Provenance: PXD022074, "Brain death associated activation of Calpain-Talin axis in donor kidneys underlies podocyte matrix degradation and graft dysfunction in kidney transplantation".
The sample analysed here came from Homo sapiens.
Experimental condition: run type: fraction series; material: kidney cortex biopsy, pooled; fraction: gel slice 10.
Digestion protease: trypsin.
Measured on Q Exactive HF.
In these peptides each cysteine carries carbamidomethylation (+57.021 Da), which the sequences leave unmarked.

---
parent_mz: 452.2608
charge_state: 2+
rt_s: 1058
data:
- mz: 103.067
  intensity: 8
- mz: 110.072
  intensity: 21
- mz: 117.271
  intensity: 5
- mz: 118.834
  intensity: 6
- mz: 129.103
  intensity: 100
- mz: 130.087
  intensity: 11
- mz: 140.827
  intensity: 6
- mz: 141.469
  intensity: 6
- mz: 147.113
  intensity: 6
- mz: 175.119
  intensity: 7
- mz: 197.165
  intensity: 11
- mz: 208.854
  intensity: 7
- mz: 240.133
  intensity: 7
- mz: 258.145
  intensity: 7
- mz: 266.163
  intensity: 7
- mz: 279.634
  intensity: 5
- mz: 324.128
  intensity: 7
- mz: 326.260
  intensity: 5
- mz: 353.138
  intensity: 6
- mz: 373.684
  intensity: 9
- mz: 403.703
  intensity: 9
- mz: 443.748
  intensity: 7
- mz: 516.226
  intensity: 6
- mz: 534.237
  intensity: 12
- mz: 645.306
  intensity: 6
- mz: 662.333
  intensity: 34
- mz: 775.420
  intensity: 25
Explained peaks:
147.113	y1 +K
534.237	y4 +EEE
662.333	y5 +K
775.420	y6 +I
129.103	y1-18
130.087	y1-17
258.145	y2-18
516.226	y4-18
645.306	y5-17
443.748	precursor-17^2
Possible sequences:
  KIKEEEK | uncertain, 50%
  KLKEEEK | uncertain, 50%
Observed mass: 902.507 Da